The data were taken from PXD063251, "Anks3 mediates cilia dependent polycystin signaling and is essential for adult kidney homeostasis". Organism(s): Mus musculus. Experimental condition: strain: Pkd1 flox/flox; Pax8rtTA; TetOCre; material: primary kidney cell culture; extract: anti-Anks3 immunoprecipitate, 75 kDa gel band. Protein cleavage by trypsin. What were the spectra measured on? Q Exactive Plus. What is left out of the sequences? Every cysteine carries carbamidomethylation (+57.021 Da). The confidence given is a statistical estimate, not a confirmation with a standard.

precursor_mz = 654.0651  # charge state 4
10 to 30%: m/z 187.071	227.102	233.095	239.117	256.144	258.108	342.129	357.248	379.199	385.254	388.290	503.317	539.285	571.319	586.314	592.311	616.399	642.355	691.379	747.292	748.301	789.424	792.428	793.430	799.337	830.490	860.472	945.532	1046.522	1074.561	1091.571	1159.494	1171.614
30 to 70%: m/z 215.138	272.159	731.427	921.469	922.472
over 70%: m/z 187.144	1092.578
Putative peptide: WPPED[+14.0157]DVCKTEAPEDVDLDLKK
Confidence: 10%
Competing matches: WPPEDD[+14.0157]VCKTEAPEDVDLDLKK, probability 10%; WPPE[+14.0157]DDVCKTEAPEDVDLDLKK, probability 10%; WPPEDDVCKTE[+14.0157]APEDVDLDLKK, probability 10%
Precursor neutral mass: 2612.231 Da
Fragment assignments, assuming the first: 731.427 = y6, 921.469 = y16-H2O++, 342.129 = int PED, 586.314 = y10++, 1171.614 = y10, 256.144 = a2, 616.399 = y5, 945.532 = y8, 503.317 = y4, 388.290 = y3, 1074.561 = y9, 830.490 = y7